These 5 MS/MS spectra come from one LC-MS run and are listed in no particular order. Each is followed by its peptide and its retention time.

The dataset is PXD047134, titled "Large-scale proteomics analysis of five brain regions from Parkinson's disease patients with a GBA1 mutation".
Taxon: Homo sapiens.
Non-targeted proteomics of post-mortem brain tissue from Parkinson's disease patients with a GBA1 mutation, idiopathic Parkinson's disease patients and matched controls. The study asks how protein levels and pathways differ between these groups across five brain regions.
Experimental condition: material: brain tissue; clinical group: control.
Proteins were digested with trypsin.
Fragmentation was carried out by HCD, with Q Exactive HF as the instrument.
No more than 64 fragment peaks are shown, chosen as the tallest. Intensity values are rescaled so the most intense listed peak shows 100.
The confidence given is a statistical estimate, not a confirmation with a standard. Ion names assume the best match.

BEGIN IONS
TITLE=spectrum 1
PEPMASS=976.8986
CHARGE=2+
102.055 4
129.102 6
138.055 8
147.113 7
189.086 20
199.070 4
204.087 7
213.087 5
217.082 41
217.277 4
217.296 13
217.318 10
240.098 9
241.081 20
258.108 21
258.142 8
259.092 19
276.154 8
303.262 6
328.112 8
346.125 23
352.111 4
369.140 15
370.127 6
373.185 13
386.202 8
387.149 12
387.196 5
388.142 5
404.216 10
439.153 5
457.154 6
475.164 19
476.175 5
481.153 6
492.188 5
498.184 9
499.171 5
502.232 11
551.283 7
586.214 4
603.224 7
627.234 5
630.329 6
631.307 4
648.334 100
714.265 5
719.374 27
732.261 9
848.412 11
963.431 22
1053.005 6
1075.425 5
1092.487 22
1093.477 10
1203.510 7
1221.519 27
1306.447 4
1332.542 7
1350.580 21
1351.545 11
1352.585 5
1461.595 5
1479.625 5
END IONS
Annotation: 147.113 is y1+ +K; 276.154 is y2+ +E; 404.216 is y3+ +Q; 551.283 is y4+ +F; 648.334 is y5+ +P; 719.374 is y6+ +A; 848.412 is y7+ +E; 963.431 is y8+ +D; 1092.487 is y9+ +E; 1221.519 is y10+ +E; 1350.580 is y11+ +E; 217.082 is b2+ +SE; 346.125 is b3+ +E; 475.164 is b4+ +E; 603.224 is b5+ +Q; 732.261 is b6+ +E; 129.102 is y1-H2O+; 258.142 is y2-H2O+; 386.202 is y3-H2O+; 630.329 is y5-H2O+; 631.307 is y5-NH3+; 1203.510 is y10-H2O+; 1332.542 is y11-H2O+; 1461.595 is y12-NH3+; 199.070 is b2-H2O+; 328.112 is b3-H2O+; 457.154 is b4-H2O+; 714.265 is b6-H2O+; 189.086 is a2+; 240.098 is int. EQ-H2O; 241.081 is int. EE-H2O; 258.108 is int. EQ; 259.092 is int. EE; 369.140 is int. EEQ-H2O; 373.185 is int. PFQ; 387.149 is int. EEQ; 502.232 is int. PFQE; 102.055 is imm. E
Interpretation: SEEEQEEEDEAPFQEK, near certain
Elution time: 68.3 minutes

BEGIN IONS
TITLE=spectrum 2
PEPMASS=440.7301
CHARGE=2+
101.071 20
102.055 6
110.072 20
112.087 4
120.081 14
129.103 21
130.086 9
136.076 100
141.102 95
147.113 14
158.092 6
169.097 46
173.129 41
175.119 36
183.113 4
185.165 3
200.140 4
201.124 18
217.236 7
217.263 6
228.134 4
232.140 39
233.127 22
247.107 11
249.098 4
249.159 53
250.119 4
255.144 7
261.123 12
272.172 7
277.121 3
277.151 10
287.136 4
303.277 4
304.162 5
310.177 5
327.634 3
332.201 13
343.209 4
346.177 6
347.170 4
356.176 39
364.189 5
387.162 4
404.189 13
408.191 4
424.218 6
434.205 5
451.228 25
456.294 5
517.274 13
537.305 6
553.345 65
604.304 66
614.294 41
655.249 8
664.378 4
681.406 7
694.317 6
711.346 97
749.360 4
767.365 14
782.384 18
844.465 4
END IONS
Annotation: 175.119 is y1+ +R; 232.140 is y2+ +G; 347.170 is y3+ +N[Deamidated]; 404.189 is y4+ +G; 517.274 is y5+ +L; 604.304 is y6+ +S; 767.365 is y7+ +Y; 277.151 is b2+ +LY; 364.189 is b3+ +S; 158.092 is y1-NH3+; 387.162 is y4-NH3+; 749.360 is y7-H2O+; 346.177 is b3-H2O+; 249.159 is a2+; 112.087 is imm. R-NH3; 136.076 is imm. Y
Interpretation: LYSLGN[Deamidated]GR, near certain
Elution time: 62.6 minutes

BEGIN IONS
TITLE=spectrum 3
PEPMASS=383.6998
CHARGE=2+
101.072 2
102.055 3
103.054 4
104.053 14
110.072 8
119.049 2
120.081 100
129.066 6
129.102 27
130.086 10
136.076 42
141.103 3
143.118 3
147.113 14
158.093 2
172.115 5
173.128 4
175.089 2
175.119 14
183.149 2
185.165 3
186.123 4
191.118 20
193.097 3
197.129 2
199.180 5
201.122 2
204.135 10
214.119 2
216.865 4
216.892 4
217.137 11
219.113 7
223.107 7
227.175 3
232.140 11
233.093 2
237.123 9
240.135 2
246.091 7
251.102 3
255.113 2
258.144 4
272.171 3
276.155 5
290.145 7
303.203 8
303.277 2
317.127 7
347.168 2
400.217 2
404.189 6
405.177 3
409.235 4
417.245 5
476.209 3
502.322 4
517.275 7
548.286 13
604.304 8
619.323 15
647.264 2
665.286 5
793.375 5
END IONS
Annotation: 147.113 is y1+ +K; 204.135 is y2+ +G; 303.203 is y3+ +V; 417.245 is y4+ +N; 548.286 is y5+ +M; 619.323 is y6+ +A; 219.113 is b2+ +FA; 129.102 is y1-H2O+; 130.086 is y1-NH3+; 186.123 is y2-H2O+; 400.217 is y4-NH3+; 191.118 is a2+; 214.119 is int. NV; 246.091 is int. MN; 317.127 is int. AMN; 104.053 is imm. M; 120.081 is imm. F
Interpretation: FAMNVGK, near certain
Elution time: 61.8 minutes

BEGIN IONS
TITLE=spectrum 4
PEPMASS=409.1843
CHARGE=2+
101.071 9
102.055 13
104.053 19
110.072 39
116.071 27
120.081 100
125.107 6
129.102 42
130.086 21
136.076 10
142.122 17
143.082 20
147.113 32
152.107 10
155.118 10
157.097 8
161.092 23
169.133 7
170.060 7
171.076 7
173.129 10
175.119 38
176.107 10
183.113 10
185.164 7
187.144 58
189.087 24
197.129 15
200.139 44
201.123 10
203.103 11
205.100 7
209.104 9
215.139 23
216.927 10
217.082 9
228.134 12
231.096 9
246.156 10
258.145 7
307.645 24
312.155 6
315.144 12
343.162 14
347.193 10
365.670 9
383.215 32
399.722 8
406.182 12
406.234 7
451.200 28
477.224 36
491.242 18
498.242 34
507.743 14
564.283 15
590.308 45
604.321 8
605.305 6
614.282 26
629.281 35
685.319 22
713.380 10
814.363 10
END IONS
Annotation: 175.119 is y1+ +R; 246.156 is y2+ +A; 383.215 is y3+ +H; 498.242 is y4+ +D; 629.281 is y5+ +M; 315.144 is y5++; 365.670 is y6++ +T; 189.087 is b2+ +ST; 171.076 is b2-H2O+; 161.092 is a2+; 104.053 is imm. M; 110.072 is imm. H
Interpretation: STMDHAR, near certain
Elution time: 49.5 minutes

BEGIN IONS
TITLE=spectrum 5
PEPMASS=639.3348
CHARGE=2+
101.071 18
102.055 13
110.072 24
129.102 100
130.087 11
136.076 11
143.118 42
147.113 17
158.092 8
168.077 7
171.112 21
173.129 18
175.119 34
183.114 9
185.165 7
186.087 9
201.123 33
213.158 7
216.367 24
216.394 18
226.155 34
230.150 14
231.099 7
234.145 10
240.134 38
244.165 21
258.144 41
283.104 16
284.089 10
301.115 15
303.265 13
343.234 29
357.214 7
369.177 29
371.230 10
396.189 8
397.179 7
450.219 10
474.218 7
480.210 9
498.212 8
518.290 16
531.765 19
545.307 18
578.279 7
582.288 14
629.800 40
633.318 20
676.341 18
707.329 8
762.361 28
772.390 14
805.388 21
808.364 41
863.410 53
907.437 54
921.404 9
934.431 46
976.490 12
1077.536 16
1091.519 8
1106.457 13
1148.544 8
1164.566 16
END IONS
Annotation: 147.113 is y1+ +K; 234.145 is y2+ +S; 450.219 is y4+ +TN[Deamidated]; 578.279 is y5+ +Q; 707.329 is y6+ +E; 808.364 is y7+ +T; 907.437 is y8+ +V; 1077.536 is y10+ +GI; 1164.566 is y11+ +S; 201.123 is b2+ +LS; 258.144 is b3+ +G; 371.230 is b4+ +I; 129.102 is y1-H2O+; 130.087 is y1-NH3+; 183.114 is b2-H2O+; 240.134 is b3-H2O+; 173.129 is a2+; 230.150 is a3+; 343.234 is a4+; 357.214 is int. SGIV; 101.071 is imm. Q; 102.055 is imm. E
Interpretation: LSGIVTEQTN[Deamidated]SK, very likely
Elution time: 56.8 minutes